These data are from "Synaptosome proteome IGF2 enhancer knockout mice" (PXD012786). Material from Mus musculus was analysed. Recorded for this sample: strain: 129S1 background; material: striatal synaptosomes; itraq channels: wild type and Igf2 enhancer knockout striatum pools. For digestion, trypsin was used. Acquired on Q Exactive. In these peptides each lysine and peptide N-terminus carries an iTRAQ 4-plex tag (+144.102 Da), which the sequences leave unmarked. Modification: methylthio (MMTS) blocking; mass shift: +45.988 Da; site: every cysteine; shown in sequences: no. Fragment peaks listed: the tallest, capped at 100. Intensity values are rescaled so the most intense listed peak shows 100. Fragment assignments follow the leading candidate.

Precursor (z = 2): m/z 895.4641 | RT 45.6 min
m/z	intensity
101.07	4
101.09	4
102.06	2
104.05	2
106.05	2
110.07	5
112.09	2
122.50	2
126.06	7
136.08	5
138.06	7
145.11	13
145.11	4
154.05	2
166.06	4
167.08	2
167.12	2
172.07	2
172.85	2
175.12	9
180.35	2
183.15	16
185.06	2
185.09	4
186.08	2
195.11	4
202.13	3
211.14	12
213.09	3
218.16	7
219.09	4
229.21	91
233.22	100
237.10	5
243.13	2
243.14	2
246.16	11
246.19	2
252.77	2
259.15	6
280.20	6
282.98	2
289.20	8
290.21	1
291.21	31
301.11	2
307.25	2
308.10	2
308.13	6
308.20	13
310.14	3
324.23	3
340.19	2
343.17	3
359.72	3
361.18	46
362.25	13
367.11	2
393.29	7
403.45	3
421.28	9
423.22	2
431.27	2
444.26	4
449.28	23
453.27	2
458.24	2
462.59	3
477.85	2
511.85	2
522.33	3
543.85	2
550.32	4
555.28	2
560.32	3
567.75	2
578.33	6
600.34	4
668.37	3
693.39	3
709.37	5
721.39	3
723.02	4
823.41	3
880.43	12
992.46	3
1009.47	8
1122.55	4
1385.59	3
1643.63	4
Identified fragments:
- 291.21: y1
- 362.25: y2
- 449.28: y3
- 578.33: y4
- 709.37: y5
- 823.41: y6
- 880.43: y7
- 1009.47: y8
- 1122.55: y9
- 246.16: b1
- 361.18: b2
- 458.24: b3
- 555.28: b4
- 668.37: b5
- 431.27: y3-H2O
- 560.32: y4-H2O
- 343.17: b2-H2O
- 218.16: a1
- 301.11: internal EGN
- 308.20: internal PPI
- 310.14: internal DPP
- 324.23: internal PII
- 421.28: internal PPII
- 423.22: internal DPPI
- 453.27: internal PIIE
- 550.32: internal PPIIE
- 102.06: imm(E)
- 104.05: imm(M)
- 145.11: tag ion
Assignment: TDPPIIEGNMESAK
Reliability: 99%
Also possible: none
Modifications: only the fixed ones | Elemental formula: C71[13C]6H128N18[15N]2O26S | Calculated mass: 1788.9171 Da | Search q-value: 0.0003 | Protein match: Contactin-1 (Cntn1, P12960) | Species: Mus musculus | Observed mass: 1788.914 Da | Order taken from the database: none